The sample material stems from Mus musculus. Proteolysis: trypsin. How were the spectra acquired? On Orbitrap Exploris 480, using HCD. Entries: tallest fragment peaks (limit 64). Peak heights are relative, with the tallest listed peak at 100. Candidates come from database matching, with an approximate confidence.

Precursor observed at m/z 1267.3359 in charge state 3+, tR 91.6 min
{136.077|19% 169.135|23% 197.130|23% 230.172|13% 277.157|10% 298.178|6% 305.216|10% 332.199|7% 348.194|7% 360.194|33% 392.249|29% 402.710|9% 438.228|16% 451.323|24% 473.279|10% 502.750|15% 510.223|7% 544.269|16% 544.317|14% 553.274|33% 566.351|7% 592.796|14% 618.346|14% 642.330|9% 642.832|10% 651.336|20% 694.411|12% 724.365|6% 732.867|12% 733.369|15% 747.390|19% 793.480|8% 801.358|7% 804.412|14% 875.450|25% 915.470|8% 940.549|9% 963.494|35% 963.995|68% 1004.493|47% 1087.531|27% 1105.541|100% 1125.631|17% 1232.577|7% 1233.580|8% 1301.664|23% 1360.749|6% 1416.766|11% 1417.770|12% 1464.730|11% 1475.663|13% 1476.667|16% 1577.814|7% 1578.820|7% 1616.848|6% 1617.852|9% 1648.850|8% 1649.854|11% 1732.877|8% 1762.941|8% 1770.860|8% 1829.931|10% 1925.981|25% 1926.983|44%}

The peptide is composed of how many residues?
30 amino acid residues.

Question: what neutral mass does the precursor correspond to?
The value is 3798.986 Da, the product of (m/z − 1.00728) and 3.

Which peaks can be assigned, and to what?
451.323 [y_1] | 566.351 [y_2] | 694.411 [y_3] | 793.480 [y_4] | 940.549 [y_5] | 1125.631 [y_7] | 1416.766 [y_10] | 1616.848 [y_12] | 1925.981 [y_15] | 963.494 [y_15²⁺] | 392.249 [b_1] | 618.346 [b_3] | 747.390 [b_4] | 804.412 [b_5] | 875.450 [b_6] | 1004.493 [b_7] | 1105.541 [b_8] | 1301.664 [b_10] | 1464.730 [b_11] | 1577.814 [b_12] | 1648.850 [b_13] | 1087.531 [b_8-H2O] | 169.135 [internal-PV-CO] | 197.130 [internal-PV] | 277.157 [internal-YL] | 298.178 [internal-TPV] | 348.194 [internal-YLA] | 360.194 [internal-PVY] | 473.279 [internal-PVYL] | 510.223 [internal-PPDAE] | 544.317 [internal-PVYLA] | 136.077 [Y immonium] | 305.216 [whole tag] | 963.995 [y_15²⁺ iso1] | 1417.770 [y_10 iso1] | 1578.820 [b_12 iso1] | 1617.852 [y_12 iso1] | 1649.854 [b_13 iso1] | 1926.983 [y_15 iso1]

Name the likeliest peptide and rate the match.
(+304.21)-SPEEGAETPVYLALLPPDAEGPHGQFVQDK(+304.21), firm

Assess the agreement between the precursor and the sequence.
The error is +6.8 ppm relative to the theoretical m/z of 1267.3273.